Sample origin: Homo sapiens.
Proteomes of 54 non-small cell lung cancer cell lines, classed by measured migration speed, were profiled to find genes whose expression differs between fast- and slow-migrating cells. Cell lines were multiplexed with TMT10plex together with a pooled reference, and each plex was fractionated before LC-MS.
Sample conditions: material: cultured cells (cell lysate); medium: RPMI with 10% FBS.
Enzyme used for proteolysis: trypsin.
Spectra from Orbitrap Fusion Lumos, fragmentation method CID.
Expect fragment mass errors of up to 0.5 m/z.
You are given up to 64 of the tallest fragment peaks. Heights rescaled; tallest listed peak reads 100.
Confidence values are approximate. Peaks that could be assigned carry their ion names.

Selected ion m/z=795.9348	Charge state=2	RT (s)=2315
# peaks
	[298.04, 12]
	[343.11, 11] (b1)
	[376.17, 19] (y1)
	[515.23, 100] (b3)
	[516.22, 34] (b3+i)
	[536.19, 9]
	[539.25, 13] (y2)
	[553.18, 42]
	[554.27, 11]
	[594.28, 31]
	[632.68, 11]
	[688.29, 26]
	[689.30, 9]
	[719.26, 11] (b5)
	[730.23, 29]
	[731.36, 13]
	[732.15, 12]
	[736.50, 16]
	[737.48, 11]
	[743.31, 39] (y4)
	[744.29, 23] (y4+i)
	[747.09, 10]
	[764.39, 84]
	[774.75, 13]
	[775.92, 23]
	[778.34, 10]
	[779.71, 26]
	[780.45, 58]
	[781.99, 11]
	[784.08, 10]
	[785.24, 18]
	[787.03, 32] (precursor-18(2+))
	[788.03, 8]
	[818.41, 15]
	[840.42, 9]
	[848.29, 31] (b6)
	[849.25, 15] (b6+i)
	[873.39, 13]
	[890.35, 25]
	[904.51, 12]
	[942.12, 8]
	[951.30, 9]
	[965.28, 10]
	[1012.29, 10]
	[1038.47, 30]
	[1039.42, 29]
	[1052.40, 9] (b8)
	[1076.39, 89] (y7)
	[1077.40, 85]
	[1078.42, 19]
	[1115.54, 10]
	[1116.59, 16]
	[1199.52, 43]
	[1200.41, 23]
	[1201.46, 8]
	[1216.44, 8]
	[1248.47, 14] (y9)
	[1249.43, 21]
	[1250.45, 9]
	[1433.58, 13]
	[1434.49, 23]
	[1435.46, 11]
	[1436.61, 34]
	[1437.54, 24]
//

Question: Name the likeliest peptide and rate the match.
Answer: [TMT6plex]-LGDGFEGFYK[TMT6plex] (secure)

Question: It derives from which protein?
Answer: Endoplasmic reticulum aminopeptidase 2 (ERAP2, Q6P179), residues 172 to 181.

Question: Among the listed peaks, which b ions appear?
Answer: b1, b3, b5, b6 and b8.

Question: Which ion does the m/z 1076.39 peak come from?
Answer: Assignment for m/z 1076.39: y7, i.e. the last 7 residues (GFEGFYK), charge 1+.